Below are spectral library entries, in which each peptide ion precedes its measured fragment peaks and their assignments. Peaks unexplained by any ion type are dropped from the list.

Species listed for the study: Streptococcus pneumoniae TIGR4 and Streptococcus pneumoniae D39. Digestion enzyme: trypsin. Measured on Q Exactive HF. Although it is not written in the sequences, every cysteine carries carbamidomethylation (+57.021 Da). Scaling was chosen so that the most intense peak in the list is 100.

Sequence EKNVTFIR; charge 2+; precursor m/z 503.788
#1 peak 72.081 / 30 imm(V)
#2 peak 74.061 / 9 imm(T)
#3 peak 86.097 / 100 imm(L/I)
#4 peak 102.054 / 9 a1
#5 peak 175.119 / 26 y1
#6 peak 240.132 / 34 b2-H2O
#7 peak 258.148 / 6 b2
#8 peak 288.202 / 6 y2
#9 peak 354.175 / 7 b3-H2O
#10 peak 435.269 / 10 y3
#11 peak 439.267 / 6 y7++
#12 peak 536.320 / 47 y4
#13 peak 572.294 / 6 b5
#14 peak 635.383 / 20 y5
#15 peak 749.431 / 32 y6
Confidence: confident

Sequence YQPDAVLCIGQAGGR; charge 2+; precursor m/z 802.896
#1 peak 136.075 / 100 imm(Y)
#2 peak 185.091 / 7 internal PD-CO
#3 peak 213.087 / 25 internal PD
#4 peak 275.103 / 12 b2-NH3
#5 peak 284.123 / 49 internal PDA
#6 peak 292.131 / 14 b2
#7 peak 360.199 / 7 y4
#8 peak 383.192 / 21 internal PDAV
#9 peak 545.277 / 30 y6
#10 peak 658.359 / 20 y7
#11 peak 818.400 / 39 y8
#12 peak 931.489 / 59 y9
#13 peak 1030.536 / 26 y10
#14 peak 1101.582 / 26 y11
#15 peak 1216.608 / 12 y12
#16 peak 1313.662 / 67 y13
Confidence: confident

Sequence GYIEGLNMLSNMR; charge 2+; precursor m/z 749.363
#1 peak 136.077 / 43 imm(Y)
#2 peak 175.120 / 46 y1
#3 peak 193.097 / 100 a2
#4 peak 221.090 / 47 b2
#5 peak 620.321 / 39 y5
#6 peak 865.395 / 77 y7
#7 peak 978.476 / 27 y8
#8 peak 1035.513 / 89 y9
Confidence: confident